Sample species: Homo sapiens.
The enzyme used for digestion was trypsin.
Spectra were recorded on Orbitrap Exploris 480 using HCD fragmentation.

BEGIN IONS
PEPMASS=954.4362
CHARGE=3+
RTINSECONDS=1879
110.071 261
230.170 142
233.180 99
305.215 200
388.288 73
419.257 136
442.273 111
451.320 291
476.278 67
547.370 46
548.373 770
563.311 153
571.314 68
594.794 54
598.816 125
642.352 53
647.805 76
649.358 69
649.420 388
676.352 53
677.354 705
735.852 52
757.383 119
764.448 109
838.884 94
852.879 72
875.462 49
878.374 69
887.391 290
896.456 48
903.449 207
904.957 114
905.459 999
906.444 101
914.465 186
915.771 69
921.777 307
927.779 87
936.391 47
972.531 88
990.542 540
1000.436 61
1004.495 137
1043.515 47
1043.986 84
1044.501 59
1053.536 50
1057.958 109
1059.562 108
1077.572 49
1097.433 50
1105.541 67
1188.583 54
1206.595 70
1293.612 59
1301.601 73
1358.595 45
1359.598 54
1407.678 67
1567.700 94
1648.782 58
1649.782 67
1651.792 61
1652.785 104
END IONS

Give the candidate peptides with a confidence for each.
[TMTpro]-NGSNPETTTSGGC[Carbamidomethyl]HS[Phospho]PEDTPK[TMTpro], almost certain, 99%

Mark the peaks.
- 548.373: y2
- 677.354: b4
- 990.542: y6
- 649.420: y3
- 921.777: parent-H3PO4^3+
- 451.320: y1
- 887.391: b15-H3PO4^2+
- 110.071: H immonium
- 903.449: b6
- 305.215: cleaved tag
- 563.311: b3
- 1004.495: b7
- 419.257: b1
- 598.816: y8-H3PO4^2+
- 757.383: b5-NH3
- 764.448: y4
- 1057.958: b18-H3PO4^2+
- 1059.562: y7-H3PO4
- 1567.700: b13
- 972.531: y6-H2O
- 1043.986: y17-H3PO4^2+
- 647.805: y8^2+
- 852.879: b14^2+
- 1206.595: b9
- 649.358: a4
- 1105.541: b8
- 1407.678: b12
- 476.278: b2
- 1000.436: b17-H3PO4^2+
- 1188.583: b9-H2O
- 735.852: y11-H3PO4^2+

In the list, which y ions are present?
y1, y2, y3, y4, y6 and y8.

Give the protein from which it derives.
Golgin subfamily A member 2 (GOLGA2, Q08379), residues 52 to 72.